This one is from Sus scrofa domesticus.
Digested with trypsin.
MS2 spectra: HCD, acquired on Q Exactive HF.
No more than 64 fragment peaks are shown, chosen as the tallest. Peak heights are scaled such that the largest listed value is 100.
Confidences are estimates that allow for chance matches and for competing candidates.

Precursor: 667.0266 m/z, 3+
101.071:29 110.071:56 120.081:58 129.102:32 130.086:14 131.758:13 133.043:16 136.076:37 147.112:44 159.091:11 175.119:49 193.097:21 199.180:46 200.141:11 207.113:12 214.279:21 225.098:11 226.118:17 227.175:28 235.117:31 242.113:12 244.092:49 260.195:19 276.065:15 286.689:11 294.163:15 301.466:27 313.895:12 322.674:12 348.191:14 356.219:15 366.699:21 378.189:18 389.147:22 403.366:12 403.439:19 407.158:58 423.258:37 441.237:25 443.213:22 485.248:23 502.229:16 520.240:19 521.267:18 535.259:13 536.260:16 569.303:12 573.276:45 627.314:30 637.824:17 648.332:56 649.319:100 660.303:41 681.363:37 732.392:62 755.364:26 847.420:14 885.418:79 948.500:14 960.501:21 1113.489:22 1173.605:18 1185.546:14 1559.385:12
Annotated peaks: 175.119 -> y(1) +R | 536.260 -> y(4) +HSH | 732.392 -> y(6) +PV | 366.699 -> y(6)(2+) | 847.420 -> y(7) +D | 960.501 -> y(8) +I | 1173.605 -> y(11) +GGV | 637.824 -> y(12)(2+) +T | 227.175 -> b(2) +LL | 356.219 -> b(3) +E | 199.180 -> a(2) | 101.071 -> immonium Q | 110.071 -> immonium H
Proposed peptide: LLEAQVATGGVIDPVHSHR
P(correct): 99%
Molecular formula: C87H143N27O27 | Precursor error: -3.3 ppm | Matched intensity: 23% | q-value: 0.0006 | Measured neutral mass: 1998.058 Da | Stretches of unproven order: A4-A7, G9-V11, P14-V15, H16-H18